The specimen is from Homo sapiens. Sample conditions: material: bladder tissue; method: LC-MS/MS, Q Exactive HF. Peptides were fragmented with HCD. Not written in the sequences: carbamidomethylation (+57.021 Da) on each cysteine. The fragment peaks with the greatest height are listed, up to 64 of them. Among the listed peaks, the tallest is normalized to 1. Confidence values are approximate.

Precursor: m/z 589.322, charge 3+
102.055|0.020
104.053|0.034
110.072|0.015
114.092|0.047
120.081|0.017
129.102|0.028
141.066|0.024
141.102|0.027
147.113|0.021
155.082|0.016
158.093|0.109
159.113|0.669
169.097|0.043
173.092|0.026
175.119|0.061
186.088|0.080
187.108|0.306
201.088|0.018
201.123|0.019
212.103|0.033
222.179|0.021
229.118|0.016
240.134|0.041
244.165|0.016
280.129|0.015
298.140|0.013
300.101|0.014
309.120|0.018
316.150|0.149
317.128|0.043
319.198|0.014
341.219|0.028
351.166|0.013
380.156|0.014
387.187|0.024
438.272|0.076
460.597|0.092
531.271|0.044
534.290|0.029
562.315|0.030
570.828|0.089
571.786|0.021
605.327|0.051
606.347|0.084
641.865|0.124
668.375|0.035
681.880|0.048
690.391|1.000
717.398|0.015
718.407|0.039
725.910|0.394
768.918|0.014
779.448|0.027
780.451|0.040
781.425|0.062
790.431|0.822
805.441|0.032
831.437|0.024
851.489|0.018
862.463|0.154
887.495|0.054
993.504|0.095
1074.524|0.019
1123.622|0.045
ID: SVEAPAAPRPTATQLTR
Assignment confidence: 95%
Formula: C75H128N24O25
Theoretical neutral mass: 1764.9482 Da
Bond coverage: 8 of 16
Protein match: Mitochondrial glutamate carrier 1 (SLC25A22, Q9H936)
Taxon: Homo sapiens
Observed mass: 1764.944 Da
Order not shown by the fragments: S1-V2, P8-R9, P10-T16
Fragment assignments: 690.391 (y13²⁺); 159.113 (a2); 725.910 (y14²⁺); 187.108 (b2); 316.150 (b3); 641.865 (y12²⁺); 158.093 (y1-NH3); 570.828 (y10²⁺); 606.347 (y11²⁺); 781.425 (y15-H2O²⁺); 175.119 (y1); 887.495 (y8); 681.880 (y13-NH3²⁺); 1123.622 (y10-NH3); 169.097 (b2-H2O); 240.134 (APA internal); 562.315 (y10-NH3²⁺); 173.092 (TA internal); 387.187 (b4); 102.055 (imm. E); 201.123 (VE-CO internal); 201.088 (EA internal); 229.118 (VE internal); 155.082 (TA-H2O internal); 717.398 (y14-NH3²⁺); 298.140 (b3-H2O)